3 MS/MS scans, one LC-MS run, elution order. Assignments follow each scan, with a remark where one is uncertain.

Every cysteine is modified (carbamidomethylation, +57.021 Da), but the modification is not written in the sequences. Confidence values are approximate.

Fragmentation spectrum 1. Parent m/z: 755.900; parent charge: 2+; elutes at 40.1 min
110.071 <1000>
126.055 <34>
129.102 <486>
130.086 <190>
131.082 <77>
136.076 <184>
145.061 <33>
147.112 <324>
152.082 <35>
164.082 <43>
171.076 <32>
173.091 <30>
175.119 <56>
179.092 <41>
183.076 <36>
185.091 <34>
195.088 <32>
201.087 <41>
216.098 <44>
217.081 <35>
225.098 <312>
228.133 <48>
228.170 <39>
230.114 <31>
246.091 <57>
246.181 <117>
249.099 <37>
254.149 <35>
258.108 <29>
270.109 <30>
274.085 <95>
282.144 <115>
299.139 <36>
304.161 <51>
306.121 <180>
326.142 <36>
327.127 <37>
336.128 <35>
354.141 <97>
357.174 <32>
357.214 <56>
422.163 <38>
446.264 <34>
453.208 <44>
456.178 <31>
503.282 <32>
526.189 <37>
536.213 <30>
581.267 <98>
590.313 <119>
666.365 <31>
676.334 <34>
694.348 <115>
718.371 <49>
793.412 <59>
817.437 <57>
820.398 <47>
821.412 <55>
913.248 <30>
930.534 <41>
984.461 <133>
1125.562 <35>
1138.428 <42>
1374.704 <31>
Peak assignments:
y1+ +K: 147.112
y2+ +V: 246.181
y4+ +AE: 446.264
y5+ +G: 503.282
y6+ +S: 590.313
y7+ +Q: 718.371
y8+ +V: 817.437
b2+ +HS: 225.098
b3+ +Q(+0.98): 354.141
b4+ +V: 453.208
b5+ +Q: 581.267
b6+ +L: 694.348
b7+ +V: 793.412
y1-H2O+: 129.102
y1-NH3+: 130.086
y2-H2O+: 228.170
y3-H2O+: 357.214
b3-H2O+: 336.128
b6-H2O+: 676.334
a3+: 326.142
int SG: 145.061
int AE-CO: 173.091
int AE-H2O: 183.076
int AE: 201.087
int QS: 216.098
int SQ(+0.98): 217.081
int VQ: 228.133
int GAE: 258.108
int Q(+0.98)VQ: 357.174
imm. H: 110.071
Best hit: HSQ(+0.98)VQLVQSGAEVK, 99%
Backbone bonds with an ion: 11 of 13
Order taken from the database: H1-S2, A11-E12

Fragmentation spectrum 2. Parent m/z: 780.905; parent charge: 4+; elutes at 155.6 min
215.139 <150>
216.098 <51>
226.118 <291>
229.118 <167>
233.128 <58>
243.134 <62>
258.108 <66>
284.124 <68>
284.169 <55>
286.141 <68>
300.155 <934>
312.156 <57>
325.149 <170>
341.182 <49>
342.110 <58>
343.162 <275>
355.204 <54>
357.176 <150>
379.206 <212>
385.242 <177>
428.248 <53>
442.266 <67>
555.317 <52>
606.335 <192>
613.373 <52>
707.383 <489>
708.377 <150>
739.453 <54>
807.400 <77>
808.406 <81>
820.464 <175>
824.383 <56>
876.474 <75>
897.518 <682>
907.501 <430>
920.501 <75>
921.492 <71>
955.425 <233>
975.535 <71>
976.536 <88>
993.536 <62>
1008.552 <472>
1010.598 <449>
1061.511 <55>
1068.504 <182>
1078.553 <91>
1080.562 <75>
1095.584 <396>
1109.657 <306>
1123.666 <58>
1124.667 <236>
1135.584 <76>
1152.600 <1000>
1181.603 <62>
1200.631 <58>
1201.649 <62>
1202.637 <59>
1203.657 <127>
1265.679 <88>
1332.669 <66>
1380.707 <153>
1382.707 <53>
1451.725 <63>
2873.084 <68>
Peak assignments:
y3+ +GFR: 379.206
y5+ +NL: 606.335
y6+ +T: 707.383
y7+ +I: 820.464
y8+ +S: 907.501
y9+ +T: 1008.552
y10+ +S: 1095.584
y11+ +G: 1152.600
y12+ +L: 1265.679
y13+ +D: 1380.707
y14+ +A: 1451.725
y25+++: 921.492
y10-NH3+: 1078.553
y11-NH3+: 1135.584
int DLG: 286.141
int IAD: 300.155
int ADLG: 357.176
int ITNL: 442.266
Best hit: DDGATKLN(+0.98)DEARRLIADLGSTSITNLGFR, 55% or DDGATKLNDEARRLIADLGSTSITNLGFR picked at isotope +1, 35%

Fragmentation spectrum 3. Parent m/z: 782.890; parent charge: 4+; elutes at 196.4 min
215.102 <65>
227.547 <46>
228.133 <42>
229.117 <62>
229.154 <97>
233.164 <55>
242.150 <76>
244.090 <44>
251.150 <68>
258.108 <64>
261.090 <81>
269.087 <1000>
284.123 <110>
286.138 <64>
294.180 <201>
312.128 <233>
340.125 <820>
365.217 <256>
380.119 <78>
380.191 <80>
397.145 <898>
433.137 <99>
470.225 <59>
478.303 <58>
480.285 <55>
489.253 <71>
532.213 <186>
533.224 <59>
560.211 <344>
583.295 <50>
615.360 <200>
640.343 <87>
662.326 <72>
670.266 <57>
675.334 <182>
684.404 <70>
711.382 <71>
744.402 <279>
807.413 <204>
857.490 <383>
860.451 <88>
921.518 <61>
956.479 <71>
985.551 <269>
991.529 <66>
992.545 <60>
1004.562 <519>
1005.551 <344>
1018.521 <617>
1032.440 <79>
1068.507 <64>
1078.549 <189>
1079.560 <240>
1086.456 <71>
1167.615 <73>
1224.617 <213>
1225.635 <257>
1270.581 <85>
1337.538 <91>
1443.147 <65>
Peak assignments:
y2+ +FK: 294.180
y3+ +A: 365.217
y4+ +L: 478.303
y5+ +H: 615.360
y6+ +E: 744.402
y7+ +L: 857.490
y8+ +F: 1004.562
y9+ +Y: 1167.615
int N(+0.98)GA: 244.090
int LEH: 380.191
Best hit: VWIDVGSRFETEKNN(+0.98)GAGYFLEHLAFK, 70% or VWIDVGSRFETEKN(+0.98)NGAGYFLEHLAFK, 20%

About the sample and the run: The material is from Homo sapiens. Conditions of this sample: material: colon mucosa biopsy (sigmoid); clinical group: ulcerative colitis (non-inflamed tissue); method: nanoLC C18, Q Exactive Plus, positive DDA, label-free. Which fragmentation method? HCD.